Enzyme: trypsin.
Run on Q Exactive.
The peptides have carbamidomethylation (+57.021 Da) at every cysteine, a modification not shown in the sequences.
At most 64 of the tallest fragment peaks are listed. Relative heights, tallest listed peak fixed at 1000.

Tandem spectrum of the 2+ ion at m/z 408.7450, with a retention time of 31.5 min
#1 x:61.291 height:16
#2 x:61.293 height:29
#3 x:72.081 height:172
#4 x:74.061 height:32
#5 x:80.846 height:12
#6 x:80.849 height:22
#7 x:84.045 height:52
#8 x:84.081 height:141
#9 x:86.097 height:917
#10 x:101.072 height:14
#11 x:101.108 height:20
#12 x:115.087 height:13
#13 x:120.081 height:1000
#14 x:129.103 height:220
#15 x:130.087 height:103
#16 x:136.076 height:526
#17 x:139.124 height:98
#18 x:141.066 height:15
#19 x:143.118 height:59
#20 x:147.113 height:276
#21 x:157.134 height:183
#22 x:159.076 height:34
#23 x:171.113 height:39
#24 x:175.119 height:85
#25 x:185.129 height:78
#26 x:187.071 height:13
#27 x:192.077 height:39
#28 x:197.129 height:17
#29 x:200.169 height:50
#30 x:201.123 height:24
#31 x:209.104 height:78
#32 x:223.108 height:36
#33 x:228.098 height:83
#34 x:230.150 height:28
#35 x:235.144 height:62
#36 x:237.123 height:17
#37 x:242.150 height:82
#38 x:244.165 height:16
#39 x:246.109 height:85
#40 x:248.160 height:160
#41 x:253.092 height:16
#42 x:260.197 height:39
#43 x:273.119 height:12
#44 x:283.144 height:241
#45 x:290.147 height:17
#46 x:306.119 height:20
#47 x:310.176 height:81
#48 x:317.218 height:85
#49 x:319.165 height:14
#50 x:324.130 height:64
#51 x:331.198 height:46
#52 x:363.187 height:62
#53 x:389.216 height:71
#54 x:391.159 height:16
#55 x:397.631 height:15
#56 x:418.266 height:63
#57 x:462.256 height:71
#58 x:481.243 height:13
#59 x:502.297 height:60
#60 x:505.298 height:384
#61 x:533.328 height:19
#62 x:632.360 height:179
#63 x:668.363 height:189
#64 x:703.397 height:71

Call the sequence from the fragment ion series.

For precursor m/z 408.7450 and charge 2+: neutral mass 815.475 Da.

Stepping through the y ions from the C-terminus, beginning from water plus a proton (19.018):
y1 147.113: +128.095 = K
y2 248.160: +101.047 = T
y3 363.187: +115.027 = D
y4 462.256: +99.069 = V
y6 632.360: +170.104 = perhaps A + V, or G + L/I (order unknown)
y7 703.397: +71.037 = A
From the last y ion to the intact peptide (MH+): 113.09 = L/I

b ions in order from the N-terminus, measured from a proton (1.007):
b2 185.129: +184.122 = perhaps A + L/I (order unknown)
b3 242.150: +57.021 = G

Across the two ladders, b 242.150 to the complement of y 462.256: 113.08 = L/I

matched_peptide = LAGIVDTK; calculated_mass = 815.475 Da. The mass differences alone cannot distinguish L from I.

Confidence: almost certain, 99%
Peak identities: 147.11 y1, 248.16 y2, 363.19 y3, 462.26 y4, 632.36 y6, 703.40 y7, 185.13 b2, 242.15 b3, 129.10 y1-18, 130.09 y1-17, 230.15 y2-18, 157.13 a2, 72.08 imm(V), 74.06 imm(T), 84.08 imm(K-17), 86.10 imm(L/I), 101.11 imm(K)
Likely co-fragmented peptide: FYSTGLK/2 at m/z 408.22, with 260.20 y2, 317.22 y3, 418.27 y4, 505.30 y5, 668.36 y6